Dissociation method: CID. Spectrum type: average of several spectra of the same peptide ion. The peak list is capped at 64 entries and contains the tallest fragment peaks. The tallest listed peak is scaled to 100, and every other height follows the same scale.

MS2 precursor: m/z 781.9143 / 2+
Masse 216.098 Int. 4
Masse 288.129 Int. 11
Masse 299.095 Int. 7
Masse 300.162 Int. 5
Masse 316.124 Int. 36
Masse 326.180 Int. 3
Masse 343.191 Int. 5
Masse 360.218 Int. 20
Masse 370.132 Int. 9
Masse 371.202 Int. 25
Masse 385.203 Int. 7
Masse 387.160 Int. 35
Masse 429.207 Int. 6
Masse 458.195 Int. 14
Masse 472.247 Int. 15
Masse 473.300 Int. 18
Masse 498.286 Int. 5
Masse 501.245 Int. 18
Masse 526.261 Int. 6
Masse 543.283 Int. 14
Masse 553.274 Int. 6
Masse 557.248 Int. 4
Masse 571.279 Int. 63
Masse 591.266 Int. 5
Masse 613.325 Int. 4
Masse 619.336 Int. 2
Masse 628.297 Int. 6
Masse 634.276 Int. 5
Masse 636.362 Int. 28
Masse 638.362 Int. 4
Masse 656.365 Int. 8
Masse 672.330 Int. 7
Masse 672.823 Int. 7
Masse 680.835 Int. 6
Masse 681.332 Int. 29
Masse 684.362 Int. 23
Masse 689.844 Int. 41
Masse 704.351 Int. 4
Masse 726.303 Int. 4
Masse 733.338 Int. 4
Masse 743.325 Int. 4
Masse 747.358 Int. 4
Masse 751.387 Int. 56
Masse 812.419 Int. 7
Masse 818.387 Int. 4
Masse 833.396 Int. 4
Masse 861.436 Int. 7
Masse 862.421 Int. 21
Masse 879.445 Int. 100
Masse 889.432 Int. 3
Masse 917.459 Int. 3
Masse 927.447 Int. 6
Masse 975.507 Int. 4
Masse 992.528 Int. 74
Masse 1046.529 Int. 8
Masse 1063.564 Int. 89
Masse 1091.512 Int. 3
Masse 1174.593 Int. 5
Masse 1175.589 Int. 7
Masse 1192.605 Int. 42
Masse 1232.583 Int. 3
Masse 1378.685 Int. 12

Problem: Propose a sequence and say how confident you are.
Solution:
1. AIWEAIQDYLNVK (near certain, 99%)

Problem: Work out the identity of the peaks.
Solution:
internal WE-CO	288.129
internal IW	300.162
internal WE	316.124
y3-NH3	343.191
y3	360.218
b3	371.202
internal WEA	387.160
internal IWE	429.207
y4	473.300
a5	543.283
b5-H2O	553.274
b5	571.279
y5-NH3	619.336
y5	636.362
a6	656.365
y11-H2O(2+)	680.835
y11-NH3(2+)	681.332
b6	684.362
y11(2+)	689.844
y6	751.387
b7	812.419
y7-H2O	861.436
y7-NH3	862.421
y7	879.445
b8	927.447
y8-NH3	975.507
y8	992.528
y9-NH3	1046.529
y9	1063.564
y10-H2O	1174.593
y10-H2O 13C	1175.589
y10	1192.605
y11	1378.685